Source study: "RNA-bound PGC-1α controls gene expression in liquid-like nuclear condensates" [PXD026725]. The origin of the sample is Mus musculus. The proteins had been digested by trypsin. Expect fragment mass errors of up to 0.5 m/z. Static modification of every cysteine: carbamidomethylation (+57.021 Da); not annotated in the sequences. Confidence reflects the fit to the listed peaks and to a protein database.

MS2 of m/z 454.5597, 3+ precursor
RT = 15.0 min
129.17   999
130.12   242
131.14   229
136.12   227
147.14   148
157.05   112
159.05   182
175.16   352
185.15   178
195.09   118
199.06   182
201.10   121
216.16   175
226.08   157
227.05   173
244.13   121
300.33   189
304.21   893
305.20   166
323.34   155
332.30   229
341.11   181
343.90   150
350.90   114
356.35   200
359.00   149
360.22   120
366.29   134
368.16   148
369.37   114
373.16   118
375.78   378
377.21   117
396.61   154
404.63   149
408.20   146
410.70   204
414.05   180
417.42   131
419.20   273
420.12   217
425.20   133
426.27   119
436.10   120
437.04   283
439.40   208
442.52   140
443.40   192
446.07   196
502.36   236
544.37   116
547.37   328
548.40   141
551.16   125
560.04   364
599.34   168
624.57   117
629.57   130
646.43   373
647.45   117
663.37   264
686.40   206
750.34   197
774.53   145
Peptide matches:
#1 NEDTQKVKDER | 99%
Mods: none
Elemental formula: C54H92N18O23
Calculated monoisotopic mass: 1360.6583 Da
Precursor mass error: -0.7 ppm
Bond coverage: 9 of 10
Protein: Biorientation of chromosomes in cell division protein 1-like 1 (Bod1l, E9Q6J5)
Taxon: Mus musculus
Order not shown by the fragments: T4-Q5
Marked peaks:
129.17   999 <?>
130.12   242 <?>
131.14   229 <?>
136.12   227 <?>
147.14   148 <?>
157.05   112 <?>
159.05   182 <?>
175.16   352 <y1>
185.15   178 <?>
195.09   118 <?>
199.06   182 <?>
201.10   121 <?>
216.16   175 <?>
226.08   157 <b2-18>
227.05   173 <b2-17>
244.13   121 <b2>
300.33   189 <?>
304.21   893 <y2>
305.20   166 <?>
323.34   155 <?>
332.30   229 <?>
341.11   181 <b3-18>
343.90   150 <?>
350.90   114 <?>
356.35   200 <?>
359.00   149 <?>
360.22   120 <?>
366.29   134 <?>
368.16   148 <?>
369.37   114 <?>
373.16   118 <?>
375.78   378 <?>
377.21   117 <?>
396.61   154 <?>
404.63   149 <?>
408.20   146 <b7^2>
410.70   204 <?>
414.05   180 <?>
417.42   131 <?>
419.20   273 <y3>
420.12   217 <?>
425.20   133 <?>
426.27   119 <?>
436.10   120 <?>
437.04   283 <?>
439.40   208 <?>
442.52   140 <?>
443.40   192 <?>
446.07   196 <?>
502.36   236 <y8^2>
544.37   116 <?>
547.37   328 <y4>
548.40   141 <y4 iso1>
551.16   125 <?>
560.04   364 <y9^2>
599.34   168 <?>
624.57   117 <y10^2>
629.57   130 <?>
646.43   373 <y5>
647.45   117 <y5 iso1>
663.37   264 <?>
686.40   206 <?>
750.34   197 <?>
774.53   145 <y6>